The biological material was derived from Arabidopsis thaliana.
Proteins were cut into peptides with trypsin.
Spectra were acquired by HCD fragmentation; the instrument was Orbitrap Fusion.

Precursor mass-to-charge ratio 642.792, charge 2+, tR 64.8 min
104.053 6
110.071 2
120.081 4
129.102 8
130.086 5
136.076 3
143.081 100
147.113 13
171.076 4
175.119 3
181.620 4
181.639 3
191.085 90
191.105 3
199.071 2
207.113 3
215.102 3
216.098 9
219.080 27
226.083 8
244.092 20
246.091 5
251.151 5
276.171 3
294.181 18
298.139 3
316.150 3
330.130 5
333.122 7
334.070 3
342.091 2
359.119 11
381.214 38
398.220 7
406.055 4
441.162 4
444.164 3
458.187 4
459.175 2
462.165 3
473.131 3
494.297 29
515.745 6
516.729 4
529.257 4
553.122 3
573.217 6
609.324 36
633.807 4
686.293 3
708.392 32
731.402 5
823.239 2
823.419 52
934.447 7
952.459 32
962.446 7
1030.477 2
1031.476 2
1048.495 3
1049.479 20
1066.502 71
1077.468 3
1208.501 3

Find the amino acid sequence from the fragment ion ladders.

Taking the precursor at m/z 642.792 with its charge of 2+, we get a neutral mass of 1283.569 Da.

Reading from the C-terminal end, the y series starts at water plus a proton (19.018):
y1 147.113: +128.095 = K
y2 294.181: +147.068 = F
y3 381.214: +87.033 = S
y4 494.297: +113.083 = L/I
y5 609.324: +115.027 = D
y6 708.392: +99.068 = V
y7 823.419: +115.027 = D
y8 952.459: +129.040 = E
y9 1066.502: +114.043 = N
Step from the final y ion to the whole peptide (MH+): 218.07 = a gap (could be A + M(+15.99), or M + S, in either order)

For the b series, read from the N-terminus and start from a proton (1.007):
b2 219.080: +218.073 = a gap (could be A + M(+15.99), or M + S, in either order)
b3 333.122: +114.042 = N
b4 462.165: +129.043 = E

These steps get as far as [gap 218.073]NEDVDLSFK, leaving the gaps open. Each L may be isoleucine.

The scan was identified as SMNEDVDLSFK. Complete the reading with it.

218.073 Da is SM, whose residues add up to 218.073.
The whole peptide comes to 1283.570 Da, against 1283.569 measured.

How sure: almost certain, 99%
Identified fragments: 104.05: immonium M | 120.08: immonium F | 129.10: y1-H2O | 130.09: y1-NH3 | 147.11: y1 | 191.09: a2 | 215.10: internal-DV | 216.10: internal-NE-CO | 219.08: b2 | 226.08: internal-NE-H2O | 244.09: internal-NE | 246.09: internal-MN | 276.17: y2-H2O | 294.18: y2 | 298.14: internal-DLS-H2O | 316.15: internal-DLS | 330.13: internal-DVD | 333.12: b3 | 359.12: internal-NED | 381.21: y3 | 458.19: internal-NEDV | 459.18: internal-EDVD | 462.17: b4 | 494.30: y4 | 609.32: y5 | 708.39: y6 | 823.42: y7 | 934.45: y8-H2O | 952.46: y8 | 1048.50: y9-H2O | 1049.48: y9-NH3 | 1066.50: y9